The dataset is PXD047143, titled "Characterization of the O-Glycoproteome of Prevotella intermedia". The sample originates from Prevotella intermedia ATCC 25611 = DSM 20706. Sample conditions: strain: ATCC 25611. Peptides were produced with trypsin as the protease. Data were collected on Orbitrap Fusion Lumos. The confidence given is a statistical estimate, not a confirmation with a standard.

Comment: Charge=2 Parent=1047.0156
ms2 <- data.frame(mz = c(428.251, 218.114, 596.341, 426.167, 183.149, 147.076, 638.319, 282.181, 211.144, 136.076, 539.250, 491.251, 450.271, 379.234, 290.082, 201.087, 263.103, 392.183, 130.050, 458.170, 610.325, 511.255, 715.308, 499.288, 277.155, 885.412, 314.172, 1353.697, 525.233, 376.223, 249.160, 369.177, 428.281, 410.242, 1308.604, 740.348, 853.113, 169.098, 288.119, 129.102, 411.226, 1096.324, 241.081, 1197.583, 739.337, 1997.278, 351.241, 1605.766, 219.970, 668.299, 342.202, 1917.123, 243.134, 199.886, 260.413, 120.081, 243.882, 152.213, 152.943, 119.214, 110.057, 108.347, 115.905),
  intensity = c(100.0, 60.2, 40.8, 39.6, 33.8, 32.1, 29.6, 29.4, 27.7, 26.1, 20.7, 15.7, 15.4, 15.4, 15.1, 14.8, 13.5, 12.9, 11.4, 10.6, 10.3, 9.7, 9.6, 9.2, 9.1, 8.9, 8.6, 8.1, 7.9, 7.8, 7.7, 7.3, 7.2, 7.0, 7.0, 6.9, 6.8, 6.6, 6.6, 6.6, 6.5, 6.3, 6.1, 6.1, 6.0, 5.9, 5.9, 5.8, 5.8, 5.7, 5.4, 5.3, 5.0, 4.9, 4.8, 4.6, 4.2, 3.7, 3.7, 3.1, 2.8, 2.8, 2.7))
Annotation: Imm-F (120.081), y1-NH3 (130.050), Imm-Y (136.076), y1 (147.076), int PA (169.098), int PI-CO (183.149), y2-NH3 (201.087), int PI (211.144), y2 (218.114), int IE (243.134), int YI-CO (249.160), b2 (263.103), int YI (277.155), int API (282.181), int EAS (288.119), int C[+57.0215]E (290.082), y3-NH3 (314.172), int VIE (342.202), int YIV (376.223), int PAPI (379.234), int DYI (392.183), y4-H2O (410.242), y4-NH3 (411.226), b3 (426.167), y4 (428.251), int PAPIA (450.271), int C[+57.0215]EPA (458.170), int DYIV (491.251), y5 (499.288), a4 (511.255), b4 (539.250), y6 (596.341), a5 (610.325), b5 (638.319), y8 (885.412)
Match: FDYIVIEASGIC[+57.0215]EPAPIAQ - confident
Theoretical neutral mass: 2092.0187 Da
Cleavages seen: 10 of 18
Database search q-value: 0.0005
Stretches of unproven order: F1-D2, I6-I11, C12-E13, P16-I17